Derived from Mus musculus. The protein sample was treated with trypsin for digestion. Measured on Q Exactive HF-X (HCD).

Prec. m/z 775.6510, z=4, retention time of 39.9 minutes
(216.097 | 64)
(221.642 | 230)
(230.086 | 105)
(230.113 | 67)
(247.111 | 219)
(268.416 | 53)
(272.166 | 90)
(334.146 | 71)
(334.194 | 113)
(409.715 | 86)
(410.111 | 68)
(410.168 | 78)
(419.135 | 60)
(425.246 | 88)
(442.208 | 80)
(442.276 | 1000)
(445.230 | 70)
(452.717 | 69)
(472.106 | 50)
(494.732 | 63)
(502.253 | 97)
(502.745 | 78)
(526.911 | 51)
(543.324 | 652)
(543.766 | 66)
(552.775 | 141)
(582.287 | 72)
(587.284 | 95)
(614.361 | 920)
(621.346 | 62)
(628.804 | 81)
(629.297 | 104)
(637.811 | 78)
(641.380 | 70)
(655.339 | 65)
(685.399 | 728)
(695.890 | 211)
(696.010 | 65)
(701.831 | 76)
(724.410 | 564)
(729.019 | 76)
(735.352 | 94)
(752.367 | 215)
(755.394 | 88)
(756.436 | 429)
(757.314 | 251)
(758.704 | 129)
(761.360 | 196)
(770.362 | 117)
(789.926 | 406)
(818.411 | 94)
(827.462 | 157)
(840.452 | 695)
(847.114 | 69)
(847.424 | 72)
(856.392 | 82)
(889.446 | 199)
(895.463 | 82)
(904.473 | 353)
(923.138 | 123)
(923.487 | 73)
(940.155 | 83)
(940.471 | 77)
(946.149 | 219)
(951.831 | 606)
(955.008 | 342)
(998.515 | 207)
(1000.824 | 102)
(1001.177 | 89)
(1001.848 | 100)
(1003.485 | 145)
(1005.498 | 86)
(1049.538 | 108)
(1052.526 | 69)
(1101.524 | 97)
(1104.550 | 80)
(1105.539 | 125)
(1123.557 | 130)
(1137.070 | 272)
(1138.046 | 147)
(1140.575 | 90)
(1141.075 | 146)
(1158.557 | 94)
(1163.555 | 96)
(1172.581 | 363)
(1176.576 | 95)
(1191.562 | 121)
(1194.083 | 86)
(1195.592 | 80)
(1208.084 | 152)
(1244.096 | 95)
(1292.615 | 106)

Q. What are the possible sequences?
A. VM(ox)STQRVANTSTQTMGPRPAAAAAAATPAVR (confidence 0.99)

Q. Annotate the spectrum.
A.
  442.276 y(4)+
  614.361 y(6)+
  685.399 y(7)+
  840.452 y(18)++
  543.324 y(5)+
  951.831 y(29)+++
  724.410 y(16)++
  756.436 y(8)+
  789.926 y(17)++
  1172.581 b(23)++
  904.473 y(19)++
  955.008 y(20)++
  1137.070 b(22)++
  221.642 y(4)++
  247.111 b(2)+
  752.367 b(14)-H2O++
  695.890 y(15)++
  998.515 y(21)++
  889.446 b(8)+
  761.360 b(14)++
  827.462 y(9)+
  1208.084 b(24)++
  1003.485 b(9)+
  552.775 b(10)++
  1191.562 b(11)+
  334.194 y(7)-H2O++
  1292.615 b(12)+
  1000.824 y(30)+++
  502.253 b(9)++
  1101.524 b(21)++
  1163.555 b(23)-H2O++
  587.284 b(11)-H2O++
  818.411 b(7)+
  272.166 y(5)++
  425.246 y(4)-NH3+
  409.715 b(7)++
  895.463 y(19)-H2O++
  1104.550 b(10)+
  637.811 b(12)-H2O++
  701.831 b(13)-H2O++
  334.146 b(3)+
  445.230 b(8)++
  230.113 int TQ
  543.766 b(10)-H2O++
  216.097 int NT

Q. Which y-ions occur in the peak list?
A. y4, y5, y6, y7, y8, y9, y15, y16, y17, y18, y19, y20, y21, y29 and y30.

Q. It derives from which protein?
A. Polyadenylate-binding protein 1 (Pabpc1, P29341), residues 476 to 506.